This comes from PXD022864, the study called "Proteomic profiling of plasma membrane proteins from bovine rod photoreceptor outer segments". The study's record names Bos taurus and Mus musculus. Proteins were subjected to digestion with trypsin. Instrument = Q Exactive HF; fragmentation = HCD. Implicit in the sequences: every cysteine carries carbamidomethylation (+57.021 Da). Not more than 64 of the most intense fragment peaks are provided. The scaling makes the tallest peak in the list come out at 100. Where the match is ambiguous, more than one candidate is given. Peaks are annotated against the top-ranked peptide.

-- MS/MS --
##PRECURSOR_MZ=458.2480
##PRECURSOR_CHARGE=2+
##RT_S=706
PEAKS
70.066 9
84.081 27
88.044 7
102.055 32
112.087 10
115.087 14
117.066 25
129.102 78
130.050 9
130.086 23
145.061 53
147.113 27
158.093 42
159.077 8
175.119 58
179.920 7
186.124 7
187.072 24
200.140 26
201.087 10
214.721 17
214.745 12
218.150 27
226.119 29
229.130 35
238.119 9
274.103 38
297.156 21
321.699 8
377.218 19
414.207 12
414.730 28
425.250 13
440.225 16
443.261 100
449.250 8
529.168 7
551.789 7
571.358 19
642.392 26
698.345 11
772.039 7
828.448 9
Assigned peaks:
m/z 147.113: y1 +K
m/z 218.150: y2 +A
m/z 443.261: y4 +PQ
m/z 571.358: y5 +K
m/z 642.392: y6 +A
m/z 321.699: y6++
m/z 828.448: y8 +GE
m/z 414.730: y8++
m/z 145.061: b2 +SG
m/z 274.103: b3 +E
m/z 698.345: b7
m/z 129.102: y1-H2O
m/z 130.086: y1-NH3
m/z 200.140: y2-H2O
m/z 425.250: y4-H2O
m/z 377.218: y7-H2O++
m/z 117.066: a2
m/z 159.077: internal GE-CO
m/z 187.072: internal GE
m/z 201.087: internal EA
m/z 226.119: internal PQ
m/z 297.156: internal PQA
m/z 70.066: P immonium
m/z 84.081: K-NH3 immonium
m/z 102.055: E immonium
Possible identities:
* SGEAKPQAK 0.99
Modified residues: none
Theoretical neutral mass: 914.4821 Da
Bonds covered: 7 of 8
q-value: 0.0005
Species: Mus musculus
Measured neutral mass: 914.481 Da